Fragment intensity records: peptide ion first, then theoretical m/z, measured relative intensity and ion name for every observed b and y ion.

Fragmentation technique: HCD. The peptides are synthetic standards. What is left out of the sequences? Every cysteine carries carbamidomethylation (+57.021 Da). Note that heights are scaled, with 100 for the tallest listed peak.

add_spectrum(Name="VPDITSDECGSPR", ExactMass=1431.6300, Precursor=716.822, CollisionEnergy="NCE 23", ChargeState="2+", ms2=[
    (197.128, 7, "b2+"),
    (272.172, 6, "y2+"),
    (312.155, 15, "b3+"),
    (359.204, 2, "y3+"),
    (416.225, 3, "y4+"),
    (425.239, 14, "b4+"),
    (504.706, 1, "y9++"),
    (526.287, 6, "b5+"),
    (561.248, 1, "y10++"),
    (576.256, 4, "y5+"),
    (667.288, 100, "y12++"),
    (705.298, 7, "y6+"),
    (728.346, 3, "b7+"),
    (820.325, 6, "y7+"),
    (907.357, 16, "y8+"),
    (1008.405, 29, "y9+"),
    (1121.489, 6, "y10+"),
    (1236.516, 11, "y11+"),
    (1333.569, 2, "y12+")
])

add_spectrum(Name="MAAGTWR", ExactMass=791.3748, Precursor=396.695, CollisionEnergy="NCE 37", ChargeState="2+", ms2=[
    (175.119, 100, "y1+"),
    (203.085, 25, "b2+"),
    (260.137, 10, "y4++"),
    (274.122, 9, "b3+"),
    (361.198, 8, "y2+"),
    (462.246, 9, "y3+"),
    (519.267, 38, "y4+"),
    (590.305, 92, "y5+"),
    (661.342, 76, "y6+")
])

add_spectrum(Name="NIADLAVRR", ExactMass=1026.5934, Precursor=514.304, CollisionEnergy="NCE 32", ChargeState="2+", ms2=[
    (175.119, 47, "y1+"),
    (228.134, 36, "b2+"),
    (299.171, 8, "b3+"),
    (307.708, 100, "y5++"),
    (331.220, 2, "y2+"),
    (365.222, 6, "y6++"),
    (400.741, 13, "y7++"),
    (414.198, 10, "b4+"),
    (430.288, 5, "y3+"),
    (457.283, 14, "y8++"),
    (501.326, 9, "y4+"),
    (527.282, 3, "b5+"),
    (598.320, 1, "b6+"),
    (614.410, 17, "y5+"),
    (729.437, 16, "y6+"),
    (800.474, 40, "y7+"),
    (853.489, 16, "b8+")
])

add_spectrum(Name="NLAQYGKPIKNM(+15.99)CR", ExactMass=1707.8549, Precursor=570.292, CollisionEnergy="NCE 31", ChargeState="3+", ms2=[
    (175.119, 5, "y1+"),
    (228.134, 40, "b2+"),
    (299.171, 17, "b3+"),
    (362.665, 1, "y5++"),
    (427.230, 2, "b4+"),
    (467.733, 12, "y7++"),
    (531.781, 4, "y8++"),
    (560.292, 16, "y9++"),
    (596.228, 7, "y4+"),
    (641.823, 37, "y10++"),
    (647.315, 2, "b6+"),
    (705.853, 26, "y11++"),
    (724.323, 8, "y5+"),
    (741.371, 100, "y12++"),
    (797.913, 5, "y13++"),
    (837.407, 2, "y6+"),
    (872.462, 1, "b8+"),
    (934.460, 25, "y7+"),
    (1119.576, 2, "y9+"),
    (1282.640, 2, "y10+")
])

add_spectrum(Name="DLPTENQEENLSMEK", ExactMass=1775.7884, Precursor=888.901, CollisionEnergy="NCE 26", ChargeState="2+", ms2=[
    (147.113, 2, "y1+"),
    (229.118, 2, "b2+"),
    (276.155, 2, "y2+"),
    (407.196, 3, "y3+"),
    (494.228, 6, "y4+"),
    (721.355, 2, "y6+"),
    (774.846, 100, "y13++"),
    (798.363, 1, "b7+"),
    (850.398, 3, "y7+"),
    (979.440, 4, "y8+"),
    (1107.499, 2, "y9+"),
    (1221.542, 6, "y10+"),
    (1350.584, 2, "y11+"),
    (1451.632, 2, "y12+"),
    (1548.685, 2, "y13+")
])

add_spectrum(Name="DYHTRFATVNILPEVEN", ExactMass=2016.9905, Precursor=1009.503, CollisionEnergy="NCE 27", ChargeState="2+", ms2=[
    (133.061, 2, "y1+"),
    (262.103, 3, "y2+"),
    (361.172, 8, "y3+"),
    (416.156, 3, "b3+"),
    (546.267, 2, "b9++"),
    (587.267, 100, "y5+"),
    (603.289, 42, "b10++"),
    (659.831, 43, "b11++"),
    (673.305, 2, "b5+"),
    (700.351, 20, "y6+"),
    (716.373, 21, "b12++"),
    (764.899, 3, "b13++"),
    (820.374, 2, "b6+"),
    (829.420, 9, "b14++"),
    (870.457, 3, "y15++"),
    (878.954, 6, "b15++"),
    (891.411, 6, "b7+"),
    (927.478, 3, "y8+"),
    (943.476, 7, "b16++"),
    (992.458, 5, "b8+"),
    (1091.527, 12, "b9+"),
    (1205.570, 6, "b10+"),
    (1318.654, 13, "b11+"),
    (1431.738, 42, "b12+")
])

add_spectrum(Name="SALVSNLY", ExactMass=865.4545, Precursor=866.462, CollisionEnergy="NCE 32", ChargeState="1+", ms2=[
    (159.076, 13, "b2+"),
    (182.081, 7, "y1+"),
    (272.160, 100, "b3+"),
    (295.165, 12, "y2+"),
    (371.229, 27, "b4+"),
    (458.261, 7, "b5+"),
    (572.304, 7, "b6+"),
    (685.388, 22, "b7+")
])

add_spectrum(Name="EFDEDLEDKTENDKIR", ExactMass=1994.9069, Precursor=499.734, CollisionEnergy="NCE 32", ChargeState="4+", ms2=[
    (175.119, 20, "y1+"),
    (208.653, 5, "y3++"),
    (266.166, 5, "y4++"),
    (277.118, 3, "b2+"),
    (288.203, 20, "y2+"),
    (323.188, 11, "y5++"),
    (335.189, 3, "y8+++"),
    (373.532, 11, "y9+++"),
    (387.709, 5, "y6++"),
    (392.145, 2, "b3+"),
    (416.298, 28, "y3+"),
    (416.546, 4, "y10+++"),
    (438.233, 20, "y7++"),
    (454.240, 32, "y11+++"),
    (492.583, 33, "y12+++"),
    (502.280, 42, "y8++"),
    (531.325, 15, "y4+"),
    (535.597, 9, "y13+++"),
    (559.794, 80, "y9++"),
    (573.939, 35, "y14+++"),
    (622.962, 1, "y15+++"),
    (624.315, 99, "y10++"),
    (636.215, 1, "b5+"),
    (645.368, 34, "y5+"),
    (680.857, 61, "y11++"),
    (738.370, 100, "y12++"),
    (774.410, 21, "y6+"),
    (802.892, 8, "y13++"),
    (860.405, 6, "y14++"),
    (875.458, 36, "y7+"),
    (1003.553, 5, "y8+"),
    (1118.580, 4, "y9+"),
    (1247.623, 2, "y10+")
])

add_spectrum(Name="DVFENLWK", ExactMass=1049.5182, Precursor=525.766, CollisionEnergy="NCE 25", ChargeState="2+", ms2=[
    (147.113, 4, "y1+"),
    (215.103, 28, "b2+"),
    (333.192, 7, "y2+"),
    (362.171, 3, "b3+"),
    (418.719, 21, "y6++"),
    (446.276, 2, "y3+"),
    (560.319, 9, "y4+"),
    (689.362, 19, "y5+"),
    (718.341, 2, "b6+"),
    (836.430, 100, "y6+")
])

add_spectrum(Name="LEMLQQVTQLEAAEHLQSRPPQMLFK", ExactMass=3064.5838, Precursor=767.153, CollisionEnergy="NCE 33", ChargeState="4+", ms2=[
    (147.113, 23, "y1+"),
    (243.134, 100, "b2+"),
    (294.181, 13, "y2+"),
    (374.174, 27, "b3+"),
    (407.265, 5, "y3+"),
    (487.258, 7, "b4+"),
    (538.306, 4, "y4+"),
    (584.979, 4, "y15+++"),
    (615.317, 7, "b5+"),
    (616.334, 8, "y10++"),
    (672.876, 3, "y11++"),
    (741.406, 21, "y12++"),
    (742.056, 4, "y19+++"),
    (743.376, 5, "b6+"),
    (805.927, 11, "y13++"),
    (841.446, 18, "y14++"),
    (842.444, 18, "b7+"),
    (843.436, 11, "b22+++"),
    (860.470, 25, "y7+"),
    (876.964, 18, "y15++"),
    (941.486, 30, "y16++"),
    (943.492, 4, "b8+"),
    (998.028, 32, "y17++"),
    (1016.571, 5, "y8+"),
    (1062.057, 9, "y18++"),
    (1103.603, 13, "y9+"),
    (1112.581, 24, "y19++"),
    (1162.115, 11, "y20++"),
    (1231.662, 15, "y10+"),
    (1344.746, 11, "y11+"),
    (1481.805, 6, "y12+")
])

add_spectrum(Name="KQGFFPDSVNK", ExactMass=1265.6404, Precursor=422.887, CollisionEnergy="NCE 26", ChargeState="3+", ms2=[
    (147.113, 6, "y1+"),
    (257.161, 5, "b2+"),
    (261.156, 23, "y2+"),
    (314.182, 3, "b3+"),
    (330.172, 83, "y6++"),
    (360.224, 5, "y3+"),
    (403.706, 3, "y7++"),
    (447.256, 33, "y4+"),
    (461.251, 65, "b4+"),
    (562.283, 48, "y5+"),
    (608.319, 54, "b5+"),
    (659.336, 100, "y6+")
])

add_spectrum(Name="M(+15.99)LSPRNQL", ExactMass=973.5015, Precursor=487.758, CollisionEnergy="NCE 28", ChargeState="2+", ms2=[
    (132.102, 4, "y1+"),
    (261.127, 52, "b2+"),
    (314.182, 3, "y5++"),
    (348.159, 19, "b3+"),
    (357.698, 2, "y6++"),
    (422.211, 7, "b7++"),
    (530.305, 2, "y4+"),
    (601.313, 2, "b5+"),
    (627.357, 78, "y5+"),
    (714.389, 100, "y6+"),
    (827.473, 11, "y7+"),
    (843.414, 4, "b7+")
])

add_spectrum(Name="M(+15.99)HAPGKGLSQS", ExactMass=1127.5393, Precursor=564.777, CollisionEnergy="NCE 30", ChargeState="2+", ms2=[
    (234.108, 9, "y2+"),
    (285.102, 73, "b2+"),
    (321.140, 8, "y3+"),
    (356.139, 69, "b3+"),
    (491.259, 13, "y10++"),
    (512.256, 12, "b10++"),
    (676.362, 10, "y7+"),
    (773.415, 100, "y8+"),
    (808.413, 10, "b8+"),
    (844.452, 50, "y9+")
])